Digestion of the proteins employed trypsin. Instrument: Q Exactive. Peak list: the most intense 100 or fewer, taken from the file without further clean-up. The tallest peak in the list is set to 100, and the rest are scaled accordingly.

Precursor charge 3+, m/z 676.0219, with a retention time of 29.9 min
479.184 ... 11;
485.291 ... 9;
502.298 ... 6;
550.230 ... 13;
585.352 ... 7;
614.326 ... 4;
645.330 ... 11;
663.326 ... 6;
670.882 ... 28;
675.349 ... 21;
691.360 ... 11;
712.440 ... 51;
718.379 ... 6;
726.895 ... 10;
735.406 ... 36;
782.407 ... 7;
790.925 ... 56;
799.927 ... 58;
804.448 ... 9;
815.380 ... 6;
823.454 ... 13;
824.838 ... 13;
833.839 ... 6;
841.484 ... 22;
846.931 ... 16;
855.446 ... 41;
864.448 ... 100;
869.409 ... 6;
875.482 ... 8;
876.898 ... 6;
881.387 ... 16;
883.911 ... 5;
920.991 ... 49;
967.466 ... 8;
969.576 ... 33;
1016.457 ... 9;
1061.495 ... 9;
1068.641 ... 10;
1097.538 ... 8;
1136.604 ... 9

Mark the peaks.
502.298 = y4 | 712.440 = y6 +PI | 841.484 = y7 +E | 969.576 = y8 +K | 485.291 = y8++ | 1068.641 = y9 +V | 585.352 = y10++ +T | 670.882 = y12++ +GN | 735.406 = y13++ +E | 799.927 = y14++ +Q(deam) | 864.448 = y15++ +E | 920.991 = y16++ +I | 614.326 = y16+++ | 726.895 = y13-NH3++ | 790.925 = y14-H2O++ | 855.446 = y15-H2O++

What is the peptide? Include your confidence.
ANIEQ(deam)EGNTVKEPIQNIK (secure)